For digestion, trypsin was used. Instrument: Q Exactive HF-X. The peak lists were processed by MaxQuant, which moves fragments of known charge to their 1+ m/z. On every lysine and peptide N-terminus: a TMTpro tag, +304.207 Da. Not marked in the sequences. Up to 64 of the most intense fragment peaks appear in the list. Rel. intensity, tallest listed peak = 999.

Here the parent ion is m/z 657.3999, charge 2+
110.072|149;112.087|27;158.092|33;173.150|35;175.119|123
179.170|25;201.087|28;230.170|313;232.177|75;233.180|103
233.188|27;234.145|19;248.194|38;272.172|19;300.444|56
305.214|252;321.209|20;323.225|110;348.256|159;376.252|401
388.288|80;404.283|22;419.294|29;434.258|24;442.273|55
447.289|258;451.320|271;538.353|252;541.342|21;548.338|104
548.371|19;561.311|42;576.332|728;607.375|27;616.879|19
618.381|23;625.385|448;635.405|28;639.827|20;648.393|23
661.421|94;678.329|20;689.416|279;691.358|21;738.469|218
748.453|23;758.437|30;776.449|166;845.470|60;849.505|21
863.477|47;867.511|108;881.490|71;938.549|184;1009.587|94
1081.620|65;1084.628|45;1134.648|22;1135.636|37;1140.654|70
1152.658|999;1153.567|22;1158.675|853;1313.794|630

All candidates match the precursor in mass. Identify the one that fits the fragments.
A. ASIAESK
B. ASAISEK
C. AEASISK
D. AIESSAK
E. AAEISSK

E, AAEISSK.

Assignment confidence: 99%
Peak annotations: 451.320: y1, 538.353: y2, 625.385: y3, 738.469: y4, 867.511: y5, 434.258: y5 2+, 938.549: y6, 376.252: b1, 447.289: b2, 576.332: b3, 689.416: b4, 776.449: b5, 863.477: b6, 607.375: y3-H2O, 849.505: y5-H2O, 758.437: b5-H2O, 845.470: b6-H2O, 348.256: a1, 419.294: a2, 548.338: a3, 661.421: a4, 748.453: a5, 648.393: prec-H2O 2+, 1313.794: prec, 201.087: int(AE), 305.214: tag ion